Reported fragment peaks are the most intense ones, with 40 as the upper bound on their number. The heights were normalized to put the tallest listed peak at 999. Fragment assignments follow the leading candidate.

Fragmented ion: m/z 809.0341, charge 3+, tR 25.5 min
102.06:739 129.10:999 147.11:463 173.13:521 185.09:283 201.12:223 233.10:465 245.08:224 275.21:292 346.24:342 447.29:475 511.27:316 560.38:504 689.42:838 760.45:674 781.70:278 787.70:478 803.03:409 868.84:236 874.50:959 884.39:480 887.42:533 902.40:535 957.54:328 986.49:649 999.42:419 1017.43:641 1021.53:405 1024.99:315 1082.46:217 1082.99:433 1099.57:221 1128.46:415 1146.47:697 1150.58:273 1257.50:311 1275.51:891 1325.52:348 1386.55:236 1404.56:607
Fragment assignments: a1 at 102.06; y1-H2O at 129.10; y1 at 147.11; a2 at 233.10; int(ED) at 245.08; y2 at 275.21; y3 at 346.24; y4 at 447.29; y9^2 at 511.27; y5 at 560.38; y6 at 689.42; y7 at 760.45; precursor-CH4SO^3 at 787.70; precursor-H2O^3 at 803.03; b14^2 at 868.84; y8 at 874.50; b7-H2O at 884.39; b7 at 902.40; y9-CH4SO at 957.54; b8-H2O at 999.42; b8 at 1017.43; y9 at 1021.53; y18^2 at 1082.99; b9-H2O at 1128.46; b9 at 1146.47; y10 at 1150.58; b10-H2O at 1257.50; b10 at 1275.51; b11-H2O at 1386.55; b11 at 1404.56
Leading candidate: EMNERLEDEEEM(ox)NAELTAKK
Estimated confidence: 99%
PTMs: oxidation on M12
Formula: C97H161N27O41S2
Precursor error: +0.8 ppm
Bonds covered: 14 of 19
Measured neutral mass: 2424.080 Da
Order not shown by the fragments: E1-M2, N3-E7

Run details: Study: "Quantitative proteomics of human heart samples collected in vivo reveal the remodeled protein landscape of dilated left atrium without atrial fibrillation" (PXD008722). The analysed material came from Homo sapiens. Recorded for this sample: material: right atrium biopsy; clinical group: mitral valve regurgitation; fraction: 5. Digestion protease: trypsin. Instrument and fragmentation method: Q Exactive, HCD.